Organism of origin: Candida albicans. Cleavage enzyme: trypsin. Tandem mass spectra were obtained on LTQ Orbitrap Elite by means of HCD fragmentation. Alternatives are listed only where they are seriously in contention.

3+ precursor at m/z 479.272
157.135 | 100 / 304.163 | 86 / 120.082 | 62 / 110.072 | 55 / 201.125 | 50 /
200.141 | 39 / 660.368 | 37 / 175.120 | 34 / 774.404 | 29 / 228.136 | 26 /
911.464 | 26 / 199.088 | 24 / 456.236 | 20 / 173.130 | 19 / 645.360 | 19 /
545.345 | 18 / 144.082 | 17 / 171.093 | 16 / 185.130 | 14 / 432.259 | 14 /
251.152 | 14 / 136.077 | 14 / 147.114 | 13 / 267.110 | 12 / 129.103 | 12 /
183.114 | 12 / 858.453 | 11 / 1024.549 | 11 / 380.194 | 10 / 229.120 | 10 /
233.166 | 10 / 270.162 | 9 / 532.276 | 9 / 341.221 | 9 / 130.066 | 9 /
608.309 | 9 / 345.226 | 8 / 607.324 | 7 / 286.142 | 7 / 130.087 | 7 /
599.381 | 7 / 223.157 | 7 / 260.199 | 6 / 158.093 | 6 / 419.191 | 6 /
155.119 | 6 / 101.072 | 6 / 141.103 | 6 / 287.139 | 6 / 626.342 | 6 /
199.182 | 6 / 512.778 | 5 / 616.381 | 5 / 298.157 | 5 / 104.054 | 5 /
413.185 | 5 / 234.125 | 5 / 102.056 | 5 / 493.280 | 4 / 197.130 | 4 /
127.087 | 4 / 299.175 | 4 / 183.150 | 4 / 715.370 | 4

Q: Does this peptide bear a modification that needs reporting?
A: Modifications to report: none.

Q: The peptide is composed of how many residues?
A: Its length is 12 residues.

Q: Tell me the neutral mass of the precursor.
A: Taking the proton mass 1.00728 off the m/z and then multiplying by 3 gives 1434.794 Da.

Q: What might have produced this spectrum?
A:
* AINLLHEIIDER (0.99)

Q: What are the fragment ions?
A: imm. E at 102.056, imm. H at 110.072, a2 at 157.135, y1-NH3 at 158.093, y1 at 175.120, b2 at 185.130, int(IN-CO) at 200.141, int(ID-CO) at 201.125, int(LH-CO) at 223.157, int(IN) at 228.136, int(ID) at 229.120, int(LH) at 251.152, int(HE) at 267.110, y2-NH3 at 287.139, b3 at 299.175, y2 at 304.163, int(INL) at 341.221, int(LHE) at 380.194, y3 at 419.191, y7++ at 456.236, int(LLHE) at 493.280, y8++ at 512.778, y4 at 532.276, y10++ at 626.342, y5 at 645.360, y6 at 774.404, y7 at 911.464, y8 at 1024.549

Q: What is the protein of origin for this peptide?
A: AP complex subunit beta (APL2, A0A1D8PJI6), residues 414 to 425.

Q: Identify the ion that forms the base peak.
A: m/z: 157.135 | Ion: a2 | Description: the first 2 residues (AI), charge 1+, minus CO

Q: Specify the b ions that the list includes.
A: b2 and b3.

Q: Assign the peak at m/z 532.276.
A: m/z 532.276: y4, the last 4 residues (IDER), charge 1+.